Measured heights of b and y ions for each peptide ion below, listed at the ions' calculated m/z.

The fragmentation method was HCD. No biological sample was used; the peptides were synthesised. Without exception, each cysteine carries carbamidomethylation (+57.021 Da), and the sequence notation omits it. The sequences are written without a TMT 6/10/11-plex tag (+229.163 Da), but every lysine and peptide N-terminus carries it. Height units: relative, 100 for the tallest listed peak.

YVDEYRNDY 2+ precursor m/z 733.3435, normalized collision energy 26
182.08 : 2 "y1"
297.11 : 2 "y2"
393.23 : 9 "b1"
411.15 : 2 "y3"
492.30 : 7 "b2"
528.27 : 12 "b6(2+)"
567.25 : 2 "y4"
585.29 : 6 "b7(2+)"
607.33 : 43 "b3"
642.81 : 100 "b8(2+)"
730.32 : 40 "y5"
736.37 : 43 "b4"
859.36 : 42 "y6"
899.43 : 8 "b5"
974.39 : 7 "y7"
1073.45 : 13 "y8"

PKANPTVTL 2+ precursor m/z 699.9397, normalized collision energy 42
132.10 : 4 "y1"
233.15 : 11 "y2"
435.28 : 100 "b4(2+)"
483.81 : 24 "b5(2+)"
534.33 : 59 "b6(2+)"
583.87 : 8 "b7(2+)"
634.39 : 3 "b8(2+)"
684.48 : 6 "b2"
755.52 : 5 "b3"
869.56 : 18 "b4"
966.61 : 1 "b5"
1067.66 : 4 "b6"

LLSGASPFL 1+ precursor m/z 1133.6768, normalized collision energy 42
279.17 : 9 "y2"
343.25 : 100 "b1"
376.22 : 4 "y3"
456.34 : 41 "b2"
543.37 : 34 "b3"
600.39 : 50 "b4"
671.43 : 19 "b5"
758.46 : 5 "b6"

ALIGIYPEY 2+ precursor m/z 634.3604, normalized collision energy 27
182.08 : 3 "y1"
311.12 : 2 "y2"
408.18 : 62 "y3"
414.29 : 2 "b2"
527.38 : 6 "b3"
571.24 : 10 "y4"
584.40 : 13 "b4"
697.48 : 55 "b5"
860.54 : 100 "b6"
1086.64 : 5 "b8"

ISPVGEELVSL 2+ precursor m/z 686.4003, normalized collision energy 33
132.10 : 5 "y1"
219.13 : 27 "y2"
318.20 : 3 "y3"
343.25 : 4 "b1"
430.29 : 8 "b2"
431.29 : 1 "y4"
626.41 : 46 "b4"
683.43 : 20 "b5"
812.47 : 31 "b6"
941.51 : 100 "b7"
942.51 : 32 "y9"
1054.60 : 43 "b8"
1153.67 : 9 "b9"

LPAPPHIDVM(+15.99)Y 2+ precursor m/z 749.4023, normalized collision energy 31
329.12 : 8 "y2"
343.25 : 28 "b1"
421.76 : 43 "b6(2+)"
428.18 : 2 "y3"
440.31 : 2 "b2"
478.30 : 12 "b7(2+)"
511.34 : 44 "b3"
535.81 : 100 "b8(2+)"
585.35 : 27 "b9(2+)"
608.40 : 6 "b4"
656.30 : 1 "y5"
658.87 : 16 "b10(2+)"
793.35 : 2 "y6"
842.51 : 14 "b6"
890.41 : 2 "y7"
955.59 : 4 "b7"
987.46 : 9 "y8"
1070.62 : 5 "b8"
1155.55 : 5 "y10"
1169.69 : 2 "b9"

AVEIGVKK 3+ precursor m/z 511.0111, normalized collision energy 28
301.21 : 58 "b1"
367.27 : 10 "y2(2+)"
376.28 : 76 "y1"
400.28 : 39 "b2"
416.80 : 14 "y3(2+)"
445.32 : 58 "y4(2+)"
501.86 : 92 "y5(2+)"
529.32 : 81 "b3"
566.38 : 49 "y6(2+)"
578.38 : 31 "b7(2+)"
615.91 : 100 "y7(2+)"
642.40 : 23 "b4"
699.42 : 15 "b5"
733.53 : 17 "y2"
798.49 : 18 "b6"
889.62 : 28 "y4"
1002.71 : 14 "y5"

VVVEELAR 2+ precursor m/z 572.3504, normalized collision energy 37
175.12 : 86 "y1"
246.16 : 8 "y2"
329.24 : 54 "b1"
359.24 : 35 "y3"
428.31 : 41 "b2"
488.28 : 31 "y4"
527.38 : 34 "b3"
617.33 : 9 "y5"
656.42 : 57 "b4"
716.39 : 22 "y6"
785.46 : 100 "b5"
815.46 : 59 "y7"
898.54 : 28 "b6"

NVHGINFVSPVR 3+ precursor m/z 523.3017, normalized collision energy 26
175.12 : 13 "y1"
290.67 : 34 "b3(2+)"
319.18 : 100 "b4(2+)"
371.24 : 8 "y3"
375.73 : 62 "b5(2+)"
432.75 : 89 "b6(2+)"
443.28 : 21 "b2"
458.27 : 59 "y4"
506.28 : 74 "b7(2+)"
555.82 : 21 "b8(2+)"
557.34 : 59 "y5"
563.31 : 3 "y10(2+)"
580.34 : 25 "b3"
599.33 : 7 "b9(2+)"
637.36 : 15 "b4"
697.39 : 4 "b11(2+)"
704.41 : 44 "y6"
750.45 : 9 "b5"
818.45 : 82 "y7"
931.54 : 8 "y8"
988.56 : 20 "y9"

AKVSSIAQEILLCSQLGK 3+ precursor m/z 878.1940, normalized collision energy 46
301.21 : 16 "b1"
329.74 : 9 "b2(2+)"
376.28 : 34 "y1"
379.27 : 11 "b3(2+)"
422.79 : 35 "b4(2+)"
433.30 : 84 "y2"
466.30 : 100 "b5(2+)"
522.84 : 61 "b6(2+)"
546.38 : 39 "y3"
558.36 : 84 "b7(2+)"
622.39 : 94 "b8(2+)"
658.47 : 16 "b2"
674.44 : 8 "y4"
686.91 : 83 "b9(2+)"
743.46 : 10 "b10(2+)"
757.53 : 12 "b3"
761.47 : 20 "y5"
844.57 : 9 "b4"
921.50 : 14 "y6"
931.60 : 23 "b5"
1034.59 : 6 "y7"
1044.68 : 11 "b6"
1115.72 : 14 "b7"
1147.67 : 4 "y8"
1243.78 : 5 "b8"

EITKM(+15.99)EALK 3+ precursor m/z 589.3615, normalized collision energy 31
359.21 : 89 "b1"
376.28 : 100 "y1"
465.80 : 63 "b4(2+)"
472.30 : 35 "b2"
489.36 : 58 "y2"
560.40 : 82 "y3"
573.34 : 21 "b3"
597.37 : 16 "y6(2+)"
603.84 : 68 "b6(2+)"
639.36 : 35 "b7(2+)"
647.89 : 37 "y7(2+)"
689.44 : 40 "y4"
695.90 : 35 "b8(2+)"
704.44 : 47 "y8(2+)"
836.47 : 19 "y5"
1390.80 : 14 "b8"

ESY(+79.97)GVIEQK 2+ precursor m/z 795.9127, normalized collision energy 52
359.21 : 100 "b1"
376.28 : 35 "y1"
446.24 : 55 "b2"
504.33 : 15 "y2"
633.38 : 8 "y3"
689.27 : 15 "b3"
746.30 : 33 "b4"
746.46 : 3 "y4"
845.36 : 10 "b5"
958.45 : 1 "b6"